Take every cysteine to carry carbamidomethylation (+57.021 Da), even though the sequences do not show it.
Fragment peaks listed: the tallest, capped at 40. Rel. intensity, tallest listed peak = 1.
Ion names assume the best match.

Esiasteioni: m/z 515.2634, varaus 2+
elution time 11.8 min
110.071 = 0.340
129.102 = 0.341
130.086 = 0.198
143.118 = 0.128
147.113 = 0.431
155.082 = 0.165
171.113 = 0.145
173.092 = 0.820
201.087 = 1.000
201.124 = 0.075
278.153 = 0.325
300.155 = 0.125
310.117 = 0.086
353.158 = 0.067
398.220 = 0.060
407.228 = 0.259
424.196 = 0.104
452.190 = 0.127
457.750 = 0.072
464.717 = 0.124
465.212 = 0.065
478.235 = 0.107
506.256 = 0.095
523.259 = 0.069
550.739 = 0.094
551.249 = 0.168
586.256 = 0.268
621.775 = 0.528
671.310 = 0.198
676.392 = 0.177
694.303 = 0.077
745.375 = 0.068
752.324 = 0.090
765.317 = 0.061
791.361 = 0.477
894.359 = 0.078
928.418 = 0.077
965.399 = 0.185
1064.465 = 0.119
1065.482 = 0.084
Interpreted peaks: [(110.07, "H immonium"), (129.10, "y1-H2O"), (130.09, "y1-NH3"), (147.11, "y1"), (398.22, "y7-H2O++"), (407.23, "y7++"), (457.75, "y8++"), (506.26, "parent-H2O++"), (676.39, "y6"), (752.32, "b7-H2O")]
Putative peptide: DTHSEVTLK
Confidence in the match: 99%
Alternative assignments: none
Formula: C43H72N12O17
Calculated mass: 1028.5138 Da
Backbone bonds with an ion: 4 of 8
Source protein: Inhibitor of nuclear factor kappa-B kinase-interacting protein (Ikbip, Q9DBZ1)
Taxon: Mus musculus
Neutral mass: 1028.512 Da
Residues the ladder does not order: S4-L8
Likely interfering peptide: AEVAAGDHPTDAEMK [z=3] - b2 201.09, y2 278.15, b3 300.16, y4 478.24, y6 694.30, y7 791.36, y8 928.42, b11 1064.47

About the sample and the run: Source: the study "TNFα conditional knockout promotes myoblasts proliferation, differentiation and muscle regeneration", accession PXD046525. Organism(s): Mus musculus. The sample: material: primary myoblasts; genotype: floxed control (Tnf flox); time: 2 days differentiation; extract: cytoplasmic protein fraction. For digestion, trypsin was used. Measured on Orbitrap Exploris 480 (HCD).